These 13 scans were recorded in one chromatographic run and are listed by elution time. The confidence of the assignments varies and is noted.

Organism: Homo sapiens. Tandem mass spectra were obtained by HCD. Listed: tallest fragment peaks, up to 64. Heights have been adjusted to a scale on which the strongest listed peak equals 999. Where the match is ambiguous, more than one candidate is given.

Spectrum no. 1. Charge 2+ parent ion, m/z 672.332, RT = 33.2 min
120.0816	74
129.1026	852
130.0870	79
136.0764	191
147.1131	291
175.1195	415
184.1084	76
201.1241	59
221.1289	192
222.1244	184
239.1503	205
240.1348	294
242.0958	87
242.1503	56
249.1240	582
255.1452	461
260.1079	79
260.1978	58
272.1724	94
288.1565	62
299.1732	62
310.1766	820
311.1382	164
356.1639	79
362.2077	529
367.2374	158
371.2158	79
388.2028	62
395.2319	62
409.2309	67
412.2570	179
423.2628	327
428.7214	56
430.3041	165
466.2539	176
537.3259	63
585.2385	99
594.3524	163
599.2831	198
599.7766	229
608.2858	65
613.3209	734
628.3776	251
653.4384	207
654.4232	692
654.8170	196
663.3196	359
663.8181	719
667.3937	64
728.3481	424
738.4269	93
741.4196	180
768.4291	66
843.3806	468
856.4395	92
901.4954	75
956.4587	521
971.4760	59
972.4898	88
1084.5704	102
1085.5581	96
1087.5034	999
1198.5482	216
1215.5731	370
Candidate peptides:
#1 KQMLDDFGPHR | confident
Calculated mass: 1342.6452 Da | Protein match: Uroporphyrinogen decarboxylase (UROD, P06132) | Residues: 322-332
Peak assignments:
| m/z | ion |
|---|---|
| 175.1195 | y1 |
| 409.2309 | y3 |
| 466.2539 | y4 |
| 613.3209 | y5 |
| 728.3481 | y6 |
| 843.3806 | y7 |
| 956.4587 | y8 |
| 1087.5034 | y9 |
| 1215.5731 | y10 |
| 608.2858 | y10++ |
| 388.2028 | b3 |
| 356.1639 | y6-NH3++ |
| 1198.5482 | y10-NH3 |
| 599.7766 | y10-NH3++ |
| 239.1503 | b2-H2O |
| 240.1348 | b2-NH3 |
| 599.2831 | b5-NH3 |
| 663.3196 | p-H2O++ |
| 663.8181 | p-NH3++ |
| 260.1079 | int. QM |
| 120.0816 | imm. F |

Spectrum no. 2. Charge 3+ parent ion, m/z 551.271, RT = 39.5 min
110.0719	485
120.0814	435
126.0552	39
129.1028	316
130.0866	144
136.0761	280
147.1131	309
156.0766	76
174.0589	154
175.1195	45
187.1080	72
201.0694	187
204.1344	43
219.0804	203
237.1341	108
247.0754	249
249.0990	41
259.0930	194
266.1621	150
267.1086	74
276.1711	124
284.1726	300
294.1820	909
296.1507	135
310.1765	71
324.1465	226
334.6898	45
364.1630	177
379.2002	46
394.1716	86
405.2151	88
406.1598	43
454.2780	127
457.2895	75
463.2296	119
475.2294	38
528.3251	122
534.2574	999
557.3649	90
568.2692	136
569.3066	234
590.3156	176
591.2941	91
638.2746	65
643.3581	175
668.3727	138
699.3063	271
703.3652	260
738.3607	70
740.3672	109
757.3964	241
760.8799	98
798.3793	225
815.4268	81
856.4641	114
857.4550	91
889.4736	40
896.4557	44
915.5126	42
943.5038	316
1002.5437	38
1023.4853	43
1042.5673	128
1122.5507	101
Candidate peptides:
#1 MDPEHVGAFVDAVHK | confident
Calculated mass: 1650.7824 Da | Protein match: Uroporphyrinogen decarboxylase (UROD, P06132) | Residues: 345-359
Peak assignments:
| m/z | ion |
|---|---|
| 147.1131 | y1 |
| 284.1726 | y2 |
| 454.2780 | y4 |
| 569.3066 | y5 |
| 668.3727 | y6 |
| 334.6898 | y6++ |
| 943.5038 | y9 |
| 1042.5673 | y10 |
| 590.3156 | y11++ |
| 703.3652 | y13++ |
| 760.8799 | y14++ |
| 247.0754 | b2 |
| 129.1028 | y1-H2O |
| 130.0866 | y1-NH3 |
| 266.1621 | y2-H2O |
| 219.0804 | a2 |
| 364.1630 | int. PEH |
| 463.2296 | int. PEHV |
| 110.0719 | imm. H |
| 120.0814 | imm. F |

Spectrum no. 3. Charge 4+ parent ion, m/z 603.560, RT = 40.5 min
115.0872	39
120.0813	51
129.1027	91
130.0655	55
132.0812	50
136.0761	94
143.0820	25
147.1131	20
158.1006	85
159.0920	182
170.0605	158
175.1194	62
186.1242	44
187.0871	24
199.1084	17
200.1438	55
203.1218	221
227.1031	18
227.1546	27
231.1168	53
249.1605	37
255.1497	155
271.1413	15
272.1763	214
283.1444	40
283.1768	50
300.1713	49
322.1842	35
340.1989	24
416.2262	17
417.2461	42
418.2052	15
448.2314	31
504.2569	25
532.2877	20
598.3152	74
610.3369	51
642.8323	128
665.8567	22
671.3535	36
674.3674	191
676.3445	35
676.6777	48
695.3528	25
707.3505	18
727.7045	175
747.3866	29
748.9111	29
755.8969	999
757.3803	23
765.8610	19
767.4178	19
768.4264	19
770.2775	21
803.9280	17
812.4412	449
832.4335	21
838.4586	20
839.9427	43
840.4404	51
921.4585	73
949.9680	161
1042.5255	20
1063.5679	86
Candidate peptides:
#1 MVPGKGPSFPEPLREEQDLER | confident
Calculated mass: 2410.1951 Da | Protein match: Uroporphyrinogen decarboxylase (UROD, P06132) | Residues: 100-120
Peak assignments:
| m/z | ion |
|---|---|
| 175.1194 | y1 |
| 417.2461 | y3 |
| 642.8323 | y10++ |
| 707.3505 | y11++ |
| 504.2569 | y12+++ |
| 921.4585 | y15++ |
| 949.9680 | y16++ |
| 676.3445 | y17+++ |
| 1042.5255 | y18++ |
| 695.3528 | y18+++ |
| 727.7045 | y19+++ |
| 231.1168 | b2 |
| 203.1218 | a2 |
| 300.1713 | a3 |
| 283.1768 | int. PGK |
| 340.1989 | int. PGKG |
| 120.0813 | imm. F |
| 676.6777 | y17+++ 13C |

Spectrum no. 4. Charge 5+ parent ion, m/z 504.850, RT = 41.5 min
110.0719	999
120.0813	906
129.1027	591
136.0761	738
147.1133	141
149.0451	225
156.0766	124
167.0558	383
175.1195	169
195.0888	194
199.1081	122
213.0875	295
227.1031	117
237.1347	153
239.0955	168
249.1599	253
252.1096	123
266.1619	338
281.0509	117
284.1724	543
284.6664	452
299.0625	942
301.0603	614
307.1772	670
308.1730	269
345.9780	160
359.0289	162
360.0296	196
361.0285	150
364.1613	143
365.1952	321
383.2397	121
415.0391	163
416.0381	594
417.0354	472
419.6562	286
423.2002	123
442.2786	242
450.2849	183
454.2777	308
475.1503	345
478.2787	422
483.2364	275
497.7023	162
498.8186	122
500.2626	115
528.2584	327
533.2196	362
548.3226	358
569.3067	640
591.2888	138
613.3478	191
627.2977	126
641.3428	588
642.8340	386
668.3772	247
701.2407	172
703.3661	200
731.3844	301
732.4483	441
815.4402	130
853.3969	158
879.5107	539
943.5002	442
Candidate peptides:
#1 LGHGLYPDM(+15.99)DPEHVGAFVDAVHK | fairly confident
Calculated mass: 2519.1903 Da | Protein match: Uroporphyrinogen decarboxylase (UROD, P06132) | Residues: 337-359
Peak assignments:
| m/z | ion |
|---|---|
| 147.1133 | y1 |
| 284.1724 | y2 |
| 383.2397 | y3 |
| 454.2777 | y4 |
| 569.3067 | y5 |
| 668.3772 | y6 |
| 815.4402 | y7 |
| 943.5002 | y9 |
| 703.3661 | y13++ |
| 627.2977 | y17+++ |
| 308.1730 | b3 |
| 365.1952 | b4 |
| 478.2787 | b5 |
| 641.3428 | b6 |
| 853.3969 | b16++ |
| 129.1027 | y1-H2O |
| 266.1619 | y2-H2O |
| 450.2849 | a5 |
| 613.3478 | a6 |
| 252.1096 | int. GHG |
| 364.1613 | int. PEH |
| 423.2002 | int. EHVG |
| 475.1503 | int. PDM(+15.99)D |
| 591.2888 | int. PEHVGA |
| 110.0719 | imm. H |
| 120.0813 | imm. F |
| 136.0761 | imm. Y |

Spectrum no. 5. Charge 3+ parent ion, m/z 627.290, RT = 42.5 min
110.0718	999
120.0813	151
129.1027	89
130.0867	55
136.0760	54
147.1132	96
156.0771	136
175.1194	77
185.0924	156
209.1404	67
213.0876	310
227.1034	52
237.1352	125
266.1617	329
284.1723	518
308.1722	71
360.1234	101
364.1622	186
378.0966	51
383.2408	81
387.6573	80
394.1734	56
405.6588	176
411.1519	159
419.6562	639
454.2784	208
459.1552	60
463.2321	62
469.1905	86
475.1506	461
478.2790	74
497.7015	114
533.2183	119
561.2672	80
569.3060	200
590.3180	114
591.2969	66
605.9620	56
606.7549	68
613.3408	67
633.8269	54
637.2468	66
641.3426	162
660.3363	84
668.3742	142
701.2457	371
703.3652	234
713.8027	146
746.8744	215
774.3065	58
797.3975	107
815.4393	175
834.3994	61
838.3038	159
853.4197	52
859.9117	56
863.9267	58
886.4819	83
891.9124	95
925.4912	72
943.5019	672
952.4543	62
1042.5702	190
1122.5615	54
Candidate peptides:
#1 PDM(+15.99)DPEHVGAFVDAVHK | fairly confident
Calculated mass: 1878.8570 Da | Protein match: Uroporphyrinogen decarboxylase (UROD, P06132) | Residues: 343-359
Peak assignments:
| m/z | ion |
|---|---|
| 147.1132 | y1 |
| 284.1723 | y2 |
| 383.2408 | y3 |
| 454.2784 | y4 |
| 569.3060 | y5 |
| 668.3742 | y6 |
| 815.4393 | y7 |
| 886.4819 | y8 |
| 943.5019 | y9 |
| 1042.5702 | y10 |
| 590.3180 | y11++ |
| 703.3652 | y13++ |
| 834.3994 | y15++ |
| 891.9124 | y16++ |
| 213.0876 | b2 |
| 360.1234 | b3 |
| 475.1506 | b4 |
| 701.2457 | b6 |
| 838.3038 | b7 |
| 419.6562 | b7++ |
| 469.1905 | b8++ |
| 497.7015 | b9++ |
| 533.2183 | b10++ |
| 606.7549 | b11++ |
| 713.8027 | b13++ |
| 129.1027 | y1-H2O |
| 130.0867 | y1-NH3 |
| 266.1617 | y2-H2O |
| 925.4912 | y9-H2O |
| 859.9117 | y16-CH4SO++ |
| 411.1519 | b4-CH4SO |
| 637.2468 | b6-CH4SO |
| 774.3065 | b7-CH4SO |
| 185.0924 | a2 |
| 605.9620 | p-CH4SO+++ |
| 209.1404 | int. HV-CO |
| 227.1034 | int. PE |
| 237.1352 | int. HV |
| 308.1722 | int. AVH |
| 364.1622 | int. PEH |
| 378.0966 | int. DM(+15.99)D |
| 463.2321 | int. PEHV |
| 110.0718 | imm. H |
| 120.0813 | imm. F |

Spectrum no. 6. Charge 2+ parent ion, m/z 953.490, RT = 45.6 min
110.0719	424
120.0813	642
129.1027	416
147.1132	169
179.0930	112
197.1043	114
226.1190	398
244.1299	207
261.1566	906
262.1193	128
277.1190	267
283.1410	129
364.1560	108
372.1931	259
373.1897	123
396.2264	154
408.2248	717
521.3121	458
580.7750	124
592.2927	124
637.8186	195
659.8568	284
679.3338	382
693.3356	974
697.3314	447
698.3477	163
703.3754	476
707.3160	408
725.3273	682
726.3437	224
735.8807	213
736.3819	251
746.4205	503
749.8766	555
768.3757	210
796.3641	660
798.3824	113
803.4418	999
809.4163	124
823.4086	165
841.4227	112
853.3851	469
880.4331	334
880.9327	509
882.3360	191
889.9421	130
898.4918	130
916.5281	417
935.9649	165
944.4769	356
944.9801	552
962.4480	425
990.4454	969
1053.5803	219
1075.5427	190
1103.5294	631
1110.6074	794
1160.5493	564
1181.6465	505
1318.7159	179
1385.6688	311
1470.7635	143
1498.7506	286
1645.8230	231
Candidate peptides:
#1 (-17.03)-QLFESHAGHLGPQLFNK | confident
Calculated mass: 1904.9533 Da | Protein match: Uroporphyrinogen decarboxylase (UROD, P06132) | Residues: 215-231
Peak assignments:
| m/z | ion |
|---|---|
| 147.1132 | y1 |
| 261.1566 | y2 |
| 408.2248 | y3 |
| 521.3121 | y4 |
| 746.4205 | y6 |
| 803.4418 | y7 |
| 916.5281 | y8 |
| 1053.5803 | y9 |
| 1110.6074 | y10 |
| 1181.6465 | y11 |
| 1318.7159 | y12 |
| 659.8568 | y12++ |
| 703.3754 | y13++ |
| 841.4227 | y15++ |
| 372.1931 | b3 |
| 725.3273 | b6 |
| 796.3641 | b7 |
| 853.3851 | b8 |
| 990.4454 | b9 |
| 1103.5294 | b10 |
| 1160.5493 | b11 |
| 580.7750 | b11++ |
| 1385.6688 | b13 |
| 693.3356 | b13++ |
| 1498.7506 | b14 |
| 749.8766 | b14++ |
| 1645.8230 | b15 |
| 823.4086 | b15++ |
| 880.4331 | b16++ |
| 129.1027 | y1-H2O |
| 244.1299 | y2-NH3 |
| 707.3160 | b6-H2O |
| 697.3314 | a6 |
| 962.4480 | a9 |
| 944.4769 | p-H2O++ |
| 944.9801 | p-NH3++ |
| 226.1190 | int. PQ |
| 262.1193 | int. FN |
| 277.1190 | int. FE |
| 283.1410 | int. GPQ |
| 396.2264 | int. LGPQ |
| 110.0719 | imm. H |
| 120.0813 | imm. F |
| 880.9327 | b16++ 13C |

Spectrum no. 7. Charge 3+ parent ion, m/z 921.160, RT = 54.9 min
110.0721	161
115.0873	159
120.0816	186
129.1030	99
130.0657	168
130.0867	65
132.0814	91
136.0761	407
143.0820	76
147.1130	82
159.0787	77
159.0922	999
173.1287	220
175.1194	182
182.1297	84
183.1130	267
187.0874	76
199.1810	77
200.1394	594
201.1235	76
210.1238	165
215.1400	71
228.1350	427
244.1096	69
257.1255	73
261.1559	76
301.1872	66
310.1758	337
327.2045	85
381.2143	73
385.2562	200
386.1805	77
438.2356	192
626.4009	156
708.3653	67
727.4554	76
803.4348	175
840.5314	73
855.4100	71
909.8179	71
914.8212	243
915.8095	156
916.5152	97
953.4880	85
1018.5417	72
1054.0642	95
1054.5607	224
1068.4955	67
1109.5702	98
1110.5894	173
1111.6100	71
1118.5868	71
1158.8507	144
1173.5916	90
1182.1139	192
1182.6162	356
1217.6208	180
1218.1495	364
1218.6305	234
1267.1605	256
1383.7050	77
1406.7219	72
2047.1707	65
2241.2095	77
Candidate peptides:
#1 QVVAGAQALQLFESHAGHLGPQLFNK with an M+1 precursor | fairly confident
#2 QVVAGAQ(+0.98)ALQLFESHAGHLGPQLFNK | doubtful
Calculated mass: 2759.4507 Da | Protein match: Uroporphyrinogen decarboxylase (UROD, P06132) | Residues: 206-231
Peak assignments, taking the likeliest candidate:
| m/z | ion |
|---|---|
| 147.1130 | y1 |
| 261.1559 | y2 |
| 803.4348 | y7 |
| 916.5152 | y8 |
| 1110.5894 | y10 |
| 1018.5417 | y18++ |
| 1054.0642 | y19++ |
| 1182.1139 | y22++ |
| 1217.6208 | y23++ |
| 1267.1605 | y24++ |
| 228.1350 | b2 |
| 327.2045 | b3 |
| 129.1030 | y1-H2O |
| 130.0867 | y1-NH3 |
| 953.4880 | y17-NH3++ |
| 1109.5702 | y20-NH3++ |
| 1173.5916 | y22-NH3++ |
| 210.1238 | b2-H2O |
| 310.1758 | b3-NH3 |
| 381.2143 | b4-NH3 |
| 438.2356 | b5-NH3 |
| 708.3653 | b8-NH3 |
| 200.1394 | a2 |
| 914.8212 | p-H2O+++ |
| 257.1255 | int. GAQ |
| 110.0721 | imm. H |
| 120.0816 | imm. F |
| 1054.5607 | y19++ 13C |
| 1182.6162 | y22++ 13C |

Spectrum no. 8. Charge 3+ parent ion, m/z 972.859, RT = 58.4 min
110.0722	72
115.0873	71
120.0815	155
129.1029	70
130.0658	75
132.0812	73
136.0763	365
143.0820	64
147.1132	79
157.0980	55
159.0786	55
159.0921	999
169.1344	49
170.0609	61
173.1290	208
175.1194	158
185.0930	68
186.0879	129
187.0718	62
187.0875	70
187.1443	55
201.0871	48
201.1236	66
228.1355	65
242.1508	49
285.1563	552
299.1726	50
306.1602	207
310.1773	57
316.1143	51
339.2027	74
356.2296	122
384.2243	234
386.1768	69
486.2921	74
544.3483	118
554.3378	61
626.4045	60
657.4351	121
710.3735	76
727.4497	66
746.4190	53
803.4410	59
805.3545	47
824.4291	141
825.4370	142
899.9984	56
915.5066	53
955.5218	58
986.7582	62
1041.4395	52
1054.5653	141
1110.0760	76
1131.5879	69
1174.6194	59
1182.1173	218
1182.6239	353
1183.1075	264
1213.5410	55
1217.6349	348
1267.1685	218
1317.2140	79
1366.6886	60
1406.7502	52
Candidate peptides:
#1 VGQVVAGAQALQLFESHAGHLGPQLFNK | fairly confident
Calculated mass: 2915.5406 Da | Protein match: Uroporphyrinogen decarboxylase (UROD, P06132) | Residues: 204-231
Peak assignments:
| m/z | ion |
|---|---|
| 147.1132 | y1 |
| 746.4190 | y6 |
| 803.4410 | y7 |
| 1182.1173 | y22++ |
| 1217.6349 | y23++ |
| 1267.1685 | y24++ |
| 157.0980 | b2 |
| 285.1563 | b3 |
| 384.2243 | b4 |
| 129.1029 | a2 |
| 356.2296 | a4 |
| 228.1355 | int. VAG |
| 299.1726 | int. VAGA |
| 339.2027 | int. PQL |
| 110.0722 | imm. H |
| 120.0815 | imm. F |
| 1182.6239 | y22++ 13C |

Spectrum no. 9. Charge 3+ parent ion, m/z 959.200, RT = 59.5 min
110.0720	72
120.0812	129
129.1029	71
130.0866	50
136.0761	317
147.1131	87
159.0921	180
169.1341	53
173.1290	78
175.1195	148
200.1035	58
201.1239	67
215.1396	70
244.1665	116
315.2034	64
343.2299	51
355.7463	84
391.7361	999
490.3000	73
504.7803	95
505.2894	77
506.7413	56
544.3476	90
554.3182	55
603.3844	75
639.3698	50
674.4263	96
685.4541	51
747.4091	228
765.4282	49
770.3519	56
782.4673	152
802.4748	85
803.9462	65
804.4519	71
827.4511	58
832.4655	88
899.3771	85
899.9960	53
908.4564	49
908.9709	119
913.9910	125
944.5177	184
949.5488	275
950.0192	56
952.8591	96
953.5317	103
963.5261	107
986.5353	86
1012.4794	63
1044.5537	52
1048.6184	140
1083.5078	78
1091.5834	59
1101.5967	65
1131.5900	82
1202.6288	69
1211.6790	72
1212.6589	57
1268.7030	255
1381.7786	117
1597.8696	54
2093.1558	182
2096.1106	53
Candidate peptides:
#1 LERLRDPEVVASELGYVFQAITLTR | confident
Calculated mass: 2874.5603 Da | Protein match: Uroporphyrinogen decarboxylase (UROD, P06132) | Residues: 118-142
Peak assignments:
| m/z | ion |
|---|---|
| 175.1195 | y1 |
| 490.3000 | y4 |
| 603.3844 | y5 |
| 674.4263 | y6 |
| 802.4748 | y7 |
| 949.5488 | y8 |
| 1048.6184 | y9 |
| 1211.6790 | y10 |
| 1268.7030 | y11 |
| 1381.7786 | y12 |
| 1597.8696 | y14 |
| 2093.1558 | y19 |
| 804.4519 | b14++ |
| 1101.5967 | b19++ |
| 747.4091 | y13-NH3++ |
| 765.4282 | b6-H2O |
| 1091.5834 | b9-NH3 |
| 215.1396 | a2 |
| 953.5317 | p-NH3+++ |
| 120.0812 | imm. F |
| 136.0761 | imm. Y |

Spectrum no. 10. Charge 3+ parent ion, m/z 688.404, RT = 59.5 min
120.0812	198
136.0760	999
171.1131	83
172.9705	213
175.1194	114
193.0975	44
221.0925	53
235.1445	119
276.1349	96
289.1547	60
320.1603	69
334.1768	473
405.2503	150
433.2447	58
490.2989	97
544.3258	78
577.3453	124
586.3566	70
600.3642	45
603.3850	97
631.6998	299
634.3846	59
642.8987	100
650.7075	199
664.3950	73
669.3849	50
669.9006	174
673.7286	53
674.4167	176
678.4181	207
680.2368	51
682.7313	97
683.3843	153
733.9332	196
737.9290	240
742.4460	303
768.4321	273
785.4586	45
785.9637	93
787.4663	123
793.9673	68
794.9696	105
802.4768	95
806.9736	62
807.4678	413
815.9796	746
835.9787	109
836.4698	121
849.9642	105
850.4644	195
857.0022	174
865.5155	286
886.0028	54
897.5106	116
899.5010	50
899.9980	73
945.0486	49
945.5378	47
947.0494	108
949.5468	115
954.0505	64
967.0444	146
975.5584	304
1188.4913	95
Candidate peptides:
#1 LGYVFQAITLTRQRLAGR | confident
Calculated mass: 2062.1800 Da | Protein match: Uroporphyrinogen decarboxylase (UROD, P06132) | Residues: 131-148
Peak assignments:
| m/z | ion |
|---|---|
| 175.1194 | y1 |
| 586.3566 | y10++ |
| 642.8987 | y11++ |
| 678.4181 | y12++ |
| 742.4460 | y13++ |
| 815.9796 | y14++ |
| 865.5155 | y15++ |
| 947.0494 | y16++ |
| 631.6998 | y16+++ |
| 975.5584 | y17++ |
| 650.7075 | y17+++ |
| 171.1131 | b2 |
| 334.1768 | b3 |
| 433.2447 | b4 |
| 945.0486 | b17++ |
| 577.3453 | y10-H2O++ |
| 634.3846 | y11-NH3++ |
| 669.9006 | y12-NH3++ |
| 733.9332 | y13-NH3++ |
| 806.9736 | y14-H2O++ |
| 807.4678 | y14-NH3++ |
| 857.0022 | y15-NH3++ |
| 967.0444 | y17-NH3++ |
| 405.2503 | a4 |
| 682.7313 | p-NH3+++ |
| 193.0975 | int. GY-CO |
| 221.0925 | int. GY |
| 276.1349 | int. FQ |
| 320.1603 | int. GYV |
| 120.0812 | imm. F |
| 136.0760 | imm. Y |

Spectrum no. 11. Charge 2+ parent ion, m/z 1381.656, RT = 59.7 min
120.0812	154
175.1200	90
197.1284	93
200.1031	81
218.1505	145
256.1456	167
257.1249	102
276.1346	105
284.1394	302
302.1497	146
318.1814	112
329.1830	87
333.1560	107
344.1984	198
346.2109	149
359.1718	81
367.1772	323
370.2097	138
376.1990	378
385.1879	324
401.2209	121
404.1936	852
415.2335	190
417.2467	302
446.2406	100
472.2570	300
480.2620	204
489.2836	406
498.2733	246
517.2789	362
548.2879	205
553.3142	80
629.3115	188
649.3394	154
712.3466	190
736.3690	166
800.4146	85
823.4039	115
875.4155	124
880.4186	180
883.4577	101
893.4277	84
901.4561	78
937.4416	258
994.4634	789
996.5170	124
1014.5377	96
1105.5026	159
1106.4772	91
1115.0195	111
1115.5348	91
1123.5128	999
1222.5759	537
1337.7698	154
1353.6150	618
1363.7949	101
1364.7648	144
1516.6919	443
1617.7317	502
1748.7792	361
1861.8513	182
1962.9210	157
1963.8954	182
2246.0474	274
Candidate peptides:
#1 IGFAGAPWTLMTYMVEGGGSSTMAQAK | confident
Calculated mass: 2761.2914 Da | Protein match: Uroporphyrinogen decarboxylase (UROD, P06132) | Residues: 152-178
Peak assignments:
| m/z | ion |
|---|---|
| 218.1505 | y2 |
| 346.2109 | y3 |
| 417.2467 | y4 |
| 548.2879 | y5 |
| 649.3394 | y6 |
| 736.3690 | y7 |
| 823.4039 | y8 |
| 880.4186 | y9 |
| 937.4416 | y10 |
| 994.4634 | y11 |
| 1123.5128 | y12 |
| 1222.5759 | y13 |
| 1353.6150 | y14 |
| 1516.6919 | y15 |
| 1617.7317 | y16 |
| 1748.7792 | y17 |
| 1861.8513 | y18 |
| 1962.9210 | y19 |
| 2246.0474 | y21 |
| 318.1814 | b3 |
| 446.2406 | b5 |
| 517.2789 | b6 |
| 800.4146 | b8 |
| 901.4561 | b9 |
| 1014.5377 | b10 |
| 329.1830 | y3-NH3 |
| 1105.5026 | y12-H2O |
| 1106.4772 | y12-NH3 |
| 1115.0195 | y21-NH3++ |
| 883.4577 | b9-H2O |
| 996.5170 | b10-H2O |
| 489.2836 | a6 |
| 200.1031 | int. AQ |
| 256.1456 | int. PW-CO |
| 276.1346 | int. GFA |
| 284.1394 | int. PW |
| 333.1560 | int. GFAG |
| 367.1772 | int. PWT-H2O |
| 385.1879 | int. PWT |
| 401.2209 | int. WTL |
| 498.2733 | int. PWTL |
| 629.3115 | int. PWTLM |
| 120.0812 | imm. F |

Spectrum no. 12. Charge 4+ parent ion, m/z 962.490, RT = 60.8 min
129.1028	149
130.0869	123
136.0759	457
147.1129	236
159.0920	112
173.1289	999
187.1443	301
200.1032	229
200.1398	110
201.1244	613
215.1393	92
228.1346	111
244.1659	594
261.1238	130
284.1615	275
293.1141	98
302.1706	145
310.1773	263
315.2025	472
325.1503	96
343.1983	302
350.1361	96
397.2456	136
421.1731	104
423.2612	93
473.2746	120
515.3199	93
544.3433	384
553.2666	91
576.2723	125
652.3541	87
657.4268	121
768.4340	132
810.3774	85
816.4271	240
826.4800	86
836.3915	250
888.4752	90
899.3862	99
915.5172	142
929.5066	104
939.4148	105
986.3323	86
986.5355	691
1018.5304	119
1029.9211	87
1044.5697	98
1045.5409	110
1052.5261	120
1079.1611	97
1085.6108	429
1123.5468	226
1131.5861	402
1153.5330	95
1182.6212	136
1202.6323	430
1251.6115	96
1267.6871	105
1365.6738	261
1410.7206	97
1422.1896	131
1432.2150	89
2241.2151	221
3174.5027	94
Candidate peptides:
#1 (+42.01)-KKAREC(+57.02)VGKTVTLQGNLDPC(+57.02)ALYASEEEIGQLVK | fairly confident
Calculated mass: 3845.9656 Da | Protein match: Uroporphyrinogen decarboxylase (UROD, P06132) | Residues: 289-322
Peak assignments:
| m/z | ion |
|---|---|
| 147.1129 | y1 |
| 244.1659 | y4++ |
| 544.3433 | y5 |
| 657.4268 | y6 |
| 915.5172 | y8 |
| 1044.5697 | y9 |
| 1131.5861 | y10 |
| 1202.6323 | y11 |
| 1365.6738 | y12 |
| 129.1028 | y1-H2O |
| 130.0869 | y1-NH3 |
| 1182.6212 | b10-H2O |
| 284.1615 | int. TVT-H2O |
| 302.1706 | int. TVT |
| 343.1983 | int. TLQ |
| 136.0759 | imm. Y |

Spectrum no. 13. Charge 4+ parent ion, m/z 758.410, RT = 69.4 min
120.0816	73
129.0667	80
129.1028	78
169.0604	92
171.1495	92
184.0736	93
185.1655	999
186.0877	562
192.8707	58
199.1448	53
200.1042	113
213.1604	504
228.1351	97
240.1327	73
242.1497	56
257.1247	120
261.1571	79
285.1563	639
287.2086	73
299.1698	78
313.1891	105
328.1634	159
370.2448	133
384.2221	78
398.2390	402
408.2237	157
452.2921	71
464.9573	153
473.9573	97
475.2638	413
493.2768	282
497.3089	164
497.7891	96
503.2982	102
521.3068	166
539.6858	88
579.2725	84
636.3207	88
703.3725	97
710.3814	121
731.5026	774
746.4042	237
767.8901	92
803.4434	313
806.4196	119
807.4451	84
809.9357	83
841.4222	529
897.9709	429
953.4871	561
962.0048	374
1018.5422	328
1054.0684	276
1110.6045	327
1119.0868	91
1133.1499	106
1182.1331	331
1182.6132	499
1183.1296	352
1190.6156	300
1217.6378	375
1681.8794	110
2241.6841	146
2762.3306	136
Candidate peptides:
#1 LVGQVVAGAQALQLFESHAGHLGPQLFNK with an M+1 precursor | leaning
#2 LVGQVVAGAQ(+0.98)ALQLFESHAGHLGPQLFNK | doubtful
Protein match: Uroporphyrinogen decarboxylase (UROD, P06132) | Residues: 203-231
Peak assignments, taking the likeliest candidate:
| m/z | ion |
|---|---|
| 261.1571 | y2 |
| 408.2237 | y3 |
| 521.3068 | y4 |
| 803.4434 | y7 |
| 1110.6045 | y10 |
| 703.3725 | y13++ |
| 767.8901 | y14++ |
| 841.4222 | y15++ |
| 897.9709 | y16++ |
| 962.0048 | y17++ |
| 1018.5422 | y18++ |
| 1054.0684 | y19++ |
| 1182.1331 | y22++ |
| 1217.6378 | y23++ |
| 213.1604 | b2 |
| 398.2390 | b4 |
| 497.3089 | b5 |
| 129.1028 | y1-H2O |
| 503.2982 | y4-H2O |
| 953.4871 | y17-NH3++ |
| 1182.6132 | b24-NH3++ |
| 185.1655 | a2 |
| 370.2448 | a4 |
| 129.0667 | int. AG |
| 171.1495 | int. VV-CO |
| 186.0877 | int. GQ |
| 199.1448 | int. VV |
| 200.1042 | int. AQ |
| 228.1351 | int. QV |
| 242.1497 | int. LQ |
| 257.1247 | int. GAQ |
| 285.1563 | int. VGQ |
| 299.1698 | int. VAGA |
| 313.1891 | int. QAL |
| 328.1634 | int. AGAQ |
| 384.2221 | int. VGQV |
| 120.0816 | imm. F |